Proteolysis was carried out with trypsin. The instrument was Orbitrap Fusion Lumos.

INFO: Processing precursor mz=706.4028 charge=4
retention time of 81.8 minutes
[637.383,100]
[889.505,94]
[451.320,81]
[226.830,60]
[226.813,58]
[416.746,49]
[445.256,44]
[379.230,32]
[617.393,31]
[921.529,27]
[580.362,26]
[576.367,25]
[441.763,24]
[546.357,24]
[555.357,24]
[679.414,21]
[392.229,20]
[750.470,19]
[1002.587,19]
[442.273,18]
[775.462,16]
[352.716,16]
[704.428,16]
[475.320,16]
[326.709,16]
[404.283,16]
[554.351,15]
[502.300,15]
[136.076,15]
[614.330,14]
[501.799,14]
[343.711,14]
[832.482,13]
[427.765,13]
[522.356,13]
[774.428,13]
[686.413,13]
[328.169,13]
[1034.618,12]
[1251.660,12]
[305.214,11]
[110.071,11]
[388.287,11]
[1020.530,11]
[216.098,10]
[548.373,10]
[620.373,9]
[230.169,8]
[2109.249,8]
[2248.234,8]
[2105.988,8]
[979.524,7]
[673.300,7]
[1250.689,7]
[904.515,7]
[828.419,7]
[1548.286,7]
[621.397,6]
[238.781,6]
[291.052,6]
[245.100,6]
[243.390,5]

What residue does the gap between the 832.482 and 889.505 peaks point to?
Observed 57.023, residue mass 57.021, matched to glycine (G).

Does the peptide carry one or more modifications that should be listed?
Yes, as follows: a TMTpro tag on the N-terminus and a TMTpro tag on K24.

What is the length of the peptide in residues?
The peptide is 24 residues long.

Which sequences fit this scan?
1) (tmtpro)-VAAASAGGIVGSLSQSQLGNLGEK(tmtpro) (prob. 0.99)

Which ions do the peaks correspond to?
int SQ (216.098), tag ion (305.214), b1 (404.283), y1 (451.320), b2 (475.320), b3 (546.357), y2 (580.362), b4 (617.393), y3 (637.383), b5-H2O (686.413), b5 (704.428), y4 (750.470), b6 (775.462), b7 (832.482), b8 (889.505), y6 (921.529), b9 (1002.587), y7 (1034.618)

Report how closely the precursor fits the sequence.
Computed m/z 706.4021, giving +0.9 ppm error.

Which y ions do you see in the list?
y1, y2, y3, y4, y6 and y7.

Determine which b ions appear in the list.
b1, b2, b3, b4, b5, b6, b7, b8 and b9.

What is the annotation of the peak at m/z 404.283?
m/z 404.283 is assigned as b1, that is, the first residue (V), charge 1+.